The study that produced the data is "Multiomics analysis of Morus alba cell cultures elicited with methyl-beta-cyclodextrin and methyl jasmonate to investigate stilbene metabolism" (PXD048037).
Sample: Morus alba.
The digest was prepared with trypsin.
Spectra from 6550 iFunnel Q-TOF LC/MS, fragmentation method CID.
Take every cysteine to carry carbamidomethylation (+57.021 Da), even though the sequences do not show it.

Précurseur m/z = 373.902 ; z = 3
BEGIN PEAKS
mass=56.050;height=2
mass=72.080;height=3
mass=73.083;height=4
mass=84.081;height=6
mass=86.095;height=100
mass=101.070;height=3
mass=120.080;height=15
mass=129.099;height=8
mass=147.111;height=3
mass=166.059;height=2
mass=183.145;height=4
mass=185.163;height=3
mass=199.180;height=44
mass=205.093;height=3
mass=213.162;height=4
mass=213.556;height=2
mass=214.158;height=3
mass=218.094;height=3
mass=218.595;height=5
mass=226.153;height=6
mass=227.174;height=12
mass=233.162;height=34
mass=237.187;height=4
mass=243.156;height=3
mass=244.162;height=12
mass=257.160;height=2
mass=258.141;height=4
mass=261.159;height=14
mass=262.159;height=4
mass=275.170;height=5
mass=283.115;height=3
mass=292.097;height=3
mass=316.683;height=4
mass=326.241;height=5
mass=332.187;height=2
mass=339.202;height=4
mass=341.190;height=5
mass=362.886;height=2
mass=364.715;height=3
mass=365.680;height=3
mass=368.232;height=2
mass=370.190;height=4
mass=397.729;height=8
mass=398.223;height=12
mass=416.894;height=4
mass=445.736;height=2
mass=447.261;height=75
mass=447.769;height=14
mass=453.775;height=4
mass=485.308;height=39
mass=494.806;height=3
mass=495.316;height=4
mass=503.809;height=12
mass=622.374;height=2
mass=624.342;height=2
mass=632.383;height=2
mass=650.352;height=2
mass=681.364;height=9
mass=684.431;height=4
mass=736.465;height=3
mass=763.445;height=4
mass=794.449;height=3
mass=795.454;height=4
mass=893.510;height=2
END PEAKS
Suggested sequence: IIVLGHSGVPK (confident)
PTMs: none; Chemical formula: C52H90N14O13; Calculated monoisotopic mass: 1118.6812 Da; Matched intensity: 55%; Cleavages seen: 7 of 10; From protein: Glucosidase II subunit alpha (L484_014726, W9R074); Residues whose order the peaks leave open: H6-V9
Fragment matches: 72.080: immonium V, 84.081: immonium K-NH3, 86.095: immonium L/I, 147.111: y1, 199.180: a2, 226.153: y2-H2O, 227.174: b2, 244.162: y2, 326.241: b3, 332.187: y7-H2O²⁺, 341.190: y7²⁺, 368.232: precursor-NH3³⁺, 397.729: y8²⁺, 447.261: y9²⁺, 494.806: y10-H2O²⁺, 503.809: y10²⁺, 624.342: y6, 681.364: y7, 794.449: y8, 893.510: y9